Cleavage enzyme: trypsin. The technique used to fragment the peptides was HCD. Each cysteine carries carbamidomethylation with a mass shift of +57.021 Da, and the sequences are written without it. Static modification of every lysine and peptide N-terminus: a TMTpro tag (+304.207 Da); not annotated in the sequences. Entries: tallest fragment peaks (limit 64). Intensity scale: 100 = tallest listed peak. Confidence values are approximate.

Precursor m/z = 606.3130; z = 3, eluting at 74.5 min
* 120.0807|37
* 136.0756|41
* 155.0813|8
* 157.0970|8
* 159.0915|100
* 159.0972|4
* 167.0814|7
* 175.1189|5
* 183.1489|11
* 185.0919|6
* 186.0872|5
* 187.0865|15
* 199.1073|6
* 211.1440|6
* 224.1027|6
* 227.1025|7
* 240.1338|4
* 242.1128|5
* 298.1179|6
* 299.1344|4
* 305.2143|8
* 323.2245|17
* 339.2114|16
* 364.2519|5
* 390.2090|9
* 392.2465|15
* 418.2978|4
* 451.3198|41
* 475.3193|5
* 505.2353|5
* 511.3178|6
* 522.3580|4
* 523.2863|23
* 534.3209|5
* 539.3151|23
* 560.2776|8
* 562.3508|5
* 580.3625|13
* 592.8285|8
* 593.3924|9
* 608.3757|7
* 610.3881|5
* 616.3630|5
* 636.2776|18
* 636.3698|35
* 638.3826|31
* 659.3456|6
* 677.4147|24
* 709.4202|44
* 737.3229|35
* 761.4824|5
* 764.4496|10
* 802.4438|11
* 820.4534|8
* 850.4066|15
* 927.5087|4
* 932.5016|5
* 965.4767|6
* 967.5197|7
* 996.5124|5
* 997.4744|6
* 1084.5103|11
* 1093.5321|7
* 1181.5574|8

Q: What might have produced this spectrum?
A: SMIPSFITMDQSR
Confidence: near certain

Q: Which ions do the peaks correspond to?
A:
ion	m/z
y1	175.12
y3	390.21
y4	505.24
y5	636.28
y6	737.32
y7	850.41
y8	997.47
y9	1084.51
y10	1181.56
b1	392.25
b2	523.29
b3	636.37
b5	820.45
b6	967.52
b5-H2O	802.44
a1	364.25
a3	608.38
immonium F	120.08
whole tag	305.21

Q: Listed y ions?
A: y1, y3, y4, y5, y6, y7, y8, y9 and y10.